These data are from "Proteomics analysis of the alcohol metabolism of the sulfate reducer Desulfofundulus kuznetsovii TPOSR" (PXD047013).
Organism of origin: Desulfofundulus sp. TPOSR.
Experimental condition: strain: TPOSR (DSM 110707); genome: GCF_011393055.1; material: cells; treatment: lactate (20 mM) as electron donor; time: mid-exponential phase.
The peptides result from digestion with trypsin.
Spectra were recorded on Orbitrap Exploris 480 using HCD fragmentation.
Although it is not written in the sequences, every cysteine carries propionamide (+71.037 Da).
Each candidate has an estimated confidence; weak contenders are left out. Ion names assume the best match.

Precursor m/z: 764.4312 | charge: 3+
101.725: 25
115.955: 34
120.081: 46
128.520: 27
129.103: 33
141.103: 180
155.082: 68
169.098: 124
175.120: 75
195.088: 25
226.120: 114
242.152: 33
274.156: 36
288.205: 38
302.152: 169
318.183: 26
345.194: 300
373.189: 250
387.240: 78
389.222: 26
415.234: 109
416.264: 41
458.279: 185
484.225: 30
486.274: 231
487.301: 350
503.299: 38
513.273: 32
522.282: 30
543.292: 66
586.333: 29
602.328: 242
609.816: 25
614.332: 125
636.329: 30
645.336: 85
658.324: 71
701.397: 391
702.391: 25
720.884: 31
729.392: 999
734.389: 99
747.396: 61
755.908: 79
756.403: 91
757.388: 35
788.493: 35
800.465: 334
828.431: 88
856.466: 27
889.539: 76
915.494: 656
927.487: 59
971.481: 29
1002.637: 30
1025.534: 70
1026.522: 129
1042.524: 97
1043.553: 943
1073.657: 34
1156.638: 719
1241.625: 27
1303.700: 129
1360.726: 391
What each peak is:
788.493 y8
889.539 y9 +T
1002.637 y10 +I
1073.657 y11 +A
195.088 b2 +GH
609.816 b12^2+
645.336 b13^2+ +A
129.103 y1-18
636.329 b13-18^2+
Proposed peptide: GHVDHGKTTLTAAITTVLATVGK
Chance of being right: 60%
Competing matches: none close
Precursor neutral mass: 2290.272 Da